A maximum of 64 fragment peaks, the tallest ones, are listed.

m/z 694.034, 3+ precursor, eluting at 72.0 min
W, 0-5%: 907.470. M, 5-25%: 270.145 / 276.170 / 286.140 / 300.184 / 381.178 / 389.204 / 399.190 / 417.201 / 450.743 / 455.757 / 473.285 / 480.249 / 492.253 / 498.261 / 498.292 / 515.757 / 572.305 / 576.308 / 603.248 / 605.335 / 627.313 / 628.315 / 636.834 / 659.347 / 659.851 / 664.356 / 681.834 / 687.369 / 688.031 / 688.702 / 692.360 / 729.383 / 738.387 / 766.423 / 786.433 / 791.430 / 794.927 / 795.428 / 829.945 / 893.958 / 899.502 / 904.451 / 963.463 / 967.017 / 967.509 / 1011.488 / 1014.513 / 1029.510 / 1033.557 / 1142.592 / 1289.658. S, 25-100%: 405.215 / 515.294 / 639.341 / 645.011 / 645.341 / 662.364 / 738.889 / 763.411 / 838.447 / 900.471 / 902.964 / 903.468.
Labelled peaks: 515.294 -> y5 | 662.364 -> y6 +F | 763.411 -> y7 +T | 900.471 -> y8 +H | 450.743 -> y8 2+ | 1029.510 -> y9 +E | 1142.592 -> y10 +L | 1289.658 -> y11 +F | 645.341 -> y11 2+ | 738.387 -> y13 2+ +SV | 794.927 -> y14 2+ +L | 838.447 -> y15 2+ +S | 902.964 -> y16 2+ +E | 967.017 -> y17 2+ +K | 645.011 -> y17 3+ | 276.170 -> b2 +FK | 405.215 -> b3 +E | 492.253 -> b4 +S | 605.335 -> b5 +L | 692.360 -> b6 +S | 791.430 -> b7 +V | 659.347 -> b11 2+ | 498.261 -> y5-NH3 | 1011.488 -> y9-H2O | 636.834 -> y11-NH3 2+ | 729.383 -> y13-H2O 2+ | 829.945 -> y15-NH3 2+ | 893.958 -> y16-H2O 2+ | 1033.557 -> b9-H2O | 688.031 -> prec-H2O 3+ | 417.201 -> internal ESLS | 659.851 -> b11 2+ iso1 | 738.889 -> y13 2+ iso1 | 795.428 -> y14 2+ iso1 | 903.468 -> y16 2+ iso1
Best hit: FKESLSVFLEHTFGPSVR
Estimated confidence: 99%
Chemical formula: C97H146N24O27; Monoisotopic mass: 2079.0789 Da; Matched intensity: 79%; Backbone bonds with an ion: 13 of 17; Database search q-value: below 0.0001; Measured neutral mass: 2079.080 Da; Stretches of unproven order: G14-R18

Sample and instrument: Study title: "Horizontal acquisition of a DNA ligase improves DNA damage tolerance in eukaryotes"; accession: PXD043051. Source species: Adineta vaga. The sample: material: whole animal soluble protein extract. The protease here was trypsin. What were the spectra measured on? timsTOF Pro.